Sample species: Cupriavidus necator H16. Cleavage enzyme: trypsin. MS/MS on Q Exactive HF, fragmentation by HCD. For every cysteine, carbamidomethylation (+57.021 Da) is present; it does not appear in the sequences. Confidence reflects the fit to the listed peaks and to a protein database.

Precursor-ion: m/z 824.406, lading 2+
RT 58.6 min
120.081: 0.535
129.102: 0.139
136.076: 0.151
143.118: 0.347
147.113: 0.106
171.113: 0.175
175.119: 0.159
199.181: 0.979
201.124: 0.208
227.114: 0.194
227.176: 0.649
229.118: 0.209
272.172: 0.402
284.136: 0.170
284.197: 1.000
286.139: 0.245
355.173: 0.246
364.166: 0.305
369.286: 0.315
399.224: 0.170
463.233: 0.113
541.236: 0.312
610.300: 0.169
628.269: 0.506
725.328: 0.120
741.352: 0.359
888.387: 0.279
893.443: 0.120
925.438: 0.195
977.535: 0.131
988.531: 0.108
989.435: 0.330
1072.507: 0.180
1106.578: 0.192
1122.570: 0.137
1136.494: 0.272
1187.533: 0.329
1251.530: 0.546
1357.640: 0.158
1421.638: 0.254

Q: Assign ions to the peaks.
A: 284.197 [b(3)]; 199.181 [a(2)]; 227.176 [b(2)]; 1251.530 [y(12)]; 120.081 [immonium F]; 628.269 [y(7)]; 741.352 [y(8)]; 143.118 [int. LG-CO]; 989.435 [y(10)]; 1187.533 [y(12)-CH4SO]; 541.236 [y(6)]; 888.387 [y(9)]; 1136.494 [y(11)]; 1421.638 [y(14)]; 355.173 [y(4)]; 286.139 [int. GID]; 229.118 [int. ID]; 201.124 [int. LS]; 925.438 [y(10)-CH4SO]; 227.114 [y(2)]; 1072.507 [y(11)-CH4SO]; 171.113 [int. LG]; 284.136 [y(3)]; 399.224 [int. LGID]; 1357.640 [y(14)-CH4SO]

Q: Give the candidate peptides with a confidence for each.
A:
- LLGIDFTM(+15.99)LSGEAGHA - 0.99

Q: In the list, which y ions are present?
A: y2, y3, y4, y6, y7, y8, y9, y10, y11, y12 and y14.

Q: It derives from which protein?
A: UPF0301 protein H16_A2916 (H16_A2916, Q0K7M9), residues 178 to 193 (not unique: other genes encoding it, 1).

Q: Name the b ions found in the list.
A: b2 and b3.

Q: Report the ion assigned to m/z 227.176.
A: Ion: b(2). m/z: 227.176. Corresponds to the first 2 residues (LL), charge 1+.